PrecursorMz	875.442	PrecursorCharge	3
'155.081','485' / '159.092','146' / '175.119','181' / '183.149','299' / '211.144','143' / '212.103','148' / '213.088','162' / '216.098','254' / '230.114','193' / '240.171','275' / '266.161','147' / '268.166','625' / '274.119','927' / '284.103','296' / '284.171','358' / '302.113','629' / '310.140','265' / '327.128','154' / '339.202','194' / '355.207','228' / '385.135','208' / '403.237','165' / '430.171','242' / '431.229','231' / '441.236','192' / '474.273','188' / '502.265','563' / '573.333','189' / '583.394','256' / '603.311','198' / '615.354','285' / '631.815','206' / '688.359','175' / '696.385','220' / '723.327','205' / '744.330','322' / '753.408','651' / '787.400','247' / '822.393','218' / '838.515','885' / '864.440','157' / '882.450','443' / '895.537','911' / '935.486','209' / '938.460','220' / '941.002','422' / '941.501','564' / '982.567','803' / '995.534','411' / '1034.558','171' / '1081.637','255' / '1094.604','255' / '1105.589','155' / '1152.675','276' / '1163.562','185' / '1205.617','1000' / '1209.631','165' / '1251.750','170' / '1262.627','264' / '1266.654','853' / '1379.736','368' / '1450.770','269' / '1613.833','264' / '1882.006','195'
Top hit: DWQTNVPGIYAIGDVIEGPMLAHK [almost certain, 99%]
Chemical formula: C119H182N30O35S | Monoisotopic mass: 2623.3105 Da | Matched intensity: 48% | Taxon: Ruegeria pomeroyi | Residues the ladder does not order: D1-W2, T4-V6, P7-I9, P19-L21, H23-K24
Ion assignments: 274.12: a2; 1266.65: y12; 753.41: y7; 302.11: b2; 268.17: internal PGI; 941.50: y18^2 iso1; 502.27: internal PGIYA; 882.45: y8; 941.00: y18^2; 995.53: y9; 1379.74: y13; 284.17: y2; 744.33: b6; 284.10: b2-18; 615.35: internal PGIYAI; 1450.77: y14; 1613.83: y15; 1094.60: y10; 430.17: b3; 431.23: internal PGIY; 355.21: y3; 696.39: y6; 1209.63: y11; 864.44: y8-18; 266.16: y2-18; 159.09: immonium W
Apparently also in the isolation window: ETPIPDGDPLQVIVAVSGPSAPVLVR/3 at m/z 876.15, with 175.12: y1; 441.24: b4; 583.39: y5; 838.52: y8; 895.54: y9; 982.57: y10; 1081.64: y11; 1152.68: y12; 1163.56: b11; 1262.63: b12

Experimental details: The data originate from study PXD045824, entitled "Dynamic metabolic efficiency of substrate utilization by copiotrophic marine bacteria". Organisms in this study: Alteromonas macleodii and Ruegeria pomeroyi DSS-3. The peptides come from proteins digested with trypsin. Mass spectrometer used: Orbitrap Fusion.